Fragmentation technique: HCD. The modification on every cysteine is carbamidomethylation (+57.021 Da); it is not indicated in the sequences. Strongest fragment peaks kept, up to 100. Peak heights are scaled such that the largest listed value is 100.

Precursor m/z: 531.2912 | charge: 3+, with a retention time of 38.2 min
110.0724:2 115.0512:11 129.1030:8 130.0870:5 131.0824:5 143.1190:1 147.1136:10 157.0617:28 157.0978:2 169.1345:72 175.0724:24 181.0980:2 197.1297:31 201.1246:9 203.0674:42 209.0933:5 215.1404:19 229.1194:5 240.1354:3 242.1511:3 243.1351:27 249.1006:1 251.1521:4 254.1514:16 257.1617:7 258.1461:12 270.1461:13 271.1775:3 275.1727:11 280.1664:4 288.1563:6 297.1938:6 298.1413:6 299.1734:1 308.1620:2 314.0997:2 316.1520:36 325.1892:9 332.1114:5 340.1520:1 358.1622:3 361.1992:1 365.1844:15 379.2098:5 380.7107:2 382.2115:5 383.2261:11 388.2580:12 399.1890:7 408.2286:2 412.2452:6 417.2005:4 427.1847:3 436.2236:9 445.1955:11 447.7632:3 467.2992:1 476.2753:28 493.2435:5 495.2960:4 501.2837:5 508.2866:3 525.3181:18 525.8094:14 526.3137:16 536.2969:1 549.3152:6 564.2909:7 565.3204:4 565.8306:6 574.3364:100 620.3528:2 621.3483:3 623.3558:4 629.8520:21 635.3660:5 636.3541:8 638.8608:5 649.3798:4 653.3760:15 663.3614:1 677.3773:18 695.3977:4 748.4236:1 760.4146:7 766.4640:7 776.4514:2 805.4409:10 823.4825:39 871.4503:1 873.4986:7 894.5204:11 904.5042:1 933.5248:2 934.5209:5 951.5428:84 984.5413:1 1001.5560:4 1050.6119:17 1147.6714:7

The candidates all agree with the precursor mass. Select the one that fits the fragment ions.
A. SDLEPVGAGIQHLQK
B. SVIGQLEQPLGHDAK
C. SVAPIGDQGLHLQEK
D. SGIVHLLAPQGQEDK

SDLEPVGAGIQHLQK, option A.

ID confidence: near certain
Fragment matches: imm H 110.0724, y1-H2O+ 129.1030, y1-NH3+ 130.0870, y1+ 147.1136, internal-VG 157.0978, internal-PV-CO 169.1345, a2+ 175.0724, internal-PV 197.1297, internal-DL-CO 201.1246, b2+ 203.0674, internal-LE-CO 215.1404, internal-DL 229.1194, internal-IQ 242.1511, internal-LE 243.1351, internal-HL 251.1521, internal-PVG 254.1514, y2-H2O+ 257.1617, y2-NH3+ 258.1461, y2+ 275.1727, a3+ 288.1563, b3-H2O+ 298.1413, internal-GIQ 299.1734, b3+ 316.1520, internal-PVGA 325.1892, internal-DLE-H2O 340.1520, internal-DLE 358.1622, internal-IQH 379.2098, internal-PVGAG 382.2115, y3+ 388.2580, y7++ 412.2452, a4+ 417.2005, b4-H2O+ 427.1847, b4+ 445.1955, y8++ 447.7632, y9++ 476.2753, internal-PVGAGI 495.2960, y4-NH3+ 508.2866, y4+ 525.3181, y10++ 525.8094, y10++ isotope 526.3137, y11++ 574.3364, y12-H2O++ 629.8520, y5-NH3+ 636.3541, y12++ 638.8608, y5+ 653.3760, y13++ 695.3977, y6+ 766.4640, y7+ 823.4825, y8+ 894.5204, y9-NH3+ 934.5209, y9+ 951.5428, y10+ 1050.6119, y11+ 1147.6714